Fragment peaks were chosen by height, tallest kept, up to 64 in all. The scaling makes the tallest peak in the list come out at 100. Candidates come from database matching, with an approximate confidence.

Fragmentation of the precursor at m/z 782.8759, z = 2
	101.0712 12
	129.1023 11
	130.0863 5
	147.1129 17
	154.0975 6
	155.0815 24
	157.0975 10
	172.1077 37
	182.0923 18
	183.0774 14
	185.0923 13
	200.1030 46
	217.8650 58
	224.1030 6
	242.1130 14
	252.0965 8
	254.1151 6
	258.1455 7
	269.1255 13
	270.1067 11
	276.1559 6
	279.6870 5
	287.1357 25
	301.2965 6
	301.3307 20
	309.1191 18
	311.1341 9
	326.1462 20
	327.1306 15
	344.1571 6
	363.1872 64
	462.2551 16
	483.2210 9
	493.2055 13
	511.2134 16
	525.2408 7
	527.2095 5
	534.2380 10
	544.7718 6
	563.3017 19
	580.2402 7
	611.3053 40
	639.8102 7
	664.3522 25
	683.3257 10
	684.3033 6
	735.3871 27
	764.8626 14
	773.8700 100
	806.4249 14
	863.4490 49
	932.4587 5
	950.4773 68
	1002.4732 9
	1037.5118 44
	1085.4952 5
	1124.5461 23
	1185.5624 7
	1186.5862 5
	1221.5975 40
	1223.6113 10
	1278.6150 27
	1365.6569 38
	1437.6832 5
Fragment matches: 147.1129 (y1 +K); 276.1559 (y2 +E); 363.1872 (y3 +S); 462.2551 (y4 +V); 563.3017 (y5 +T); 664.3522 (y6 +T); 735.3871 (y7 +A); 806.4249 (y8 +A); 863.4490 (y9 +G); 950.4773 (y10 +S); 1037.5118 (y11 +S); 1124.5461 (y12 +S); 1221.5975 (y13 +P); 611.3053 (y13++); 1278.6150 (y14 +G); 639.8102 (y14++); 1365.6569 (y15 +S); 683.3257 (y15++); 200.1030 (b2 +QA); 287.1357 (b3 +S); 344.1571 (b4 +G); 129.1023 (y1-H2O); 130.0863 (y1-NH3); 258.1455 (y2-H2O); 932.4587 (y10-H2O); 182.0923 (b2-H2O); 183.0774 (b2-NH3); 269.1255 (b3-H2O); 270.1067 (b3-NH3); 326.1462 (b4-H2O); 327.1306 (b4-NH3); 511.2134 (b6-NH3); 684.3033 (b8-H2O); 1085.4952 (b13-H2O); 101.0712 (a1); 172.1077 (a2); 773.8700 (parent-H2O++); 155.0815 (internal GP); 157.0975 (internal PS-CO); 185.0923 (internal PS); 224.1030 (internal SGP-H2O); 242.1130 (internal SGP)
First choice: QASGPSSSGAATTVSEK
Confidence in the match: very strong, 99%
Modifications: none
Chemical formula: C62H105N19O28
Monoisotopic mass: 1563.7376 Da
Precursor error: -0.3 ppm
Backbone bonds with an ion: 15 of 16
Measured neutral mass: 1563.737 Da
Residues the ladder does not order: Q1-A2

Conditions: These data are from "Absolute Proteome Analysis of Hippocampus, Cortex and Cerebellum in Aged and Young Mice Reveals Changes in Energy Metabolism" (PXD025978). organism=Mus musculus. The sample: strain: C57BL/10J; extract: SDS lysate, MED FASP LysC and trypsin digest. The protease used was trypsin. The instrument in this experiment was Q Exactive HF; ions were fragmented by HCD.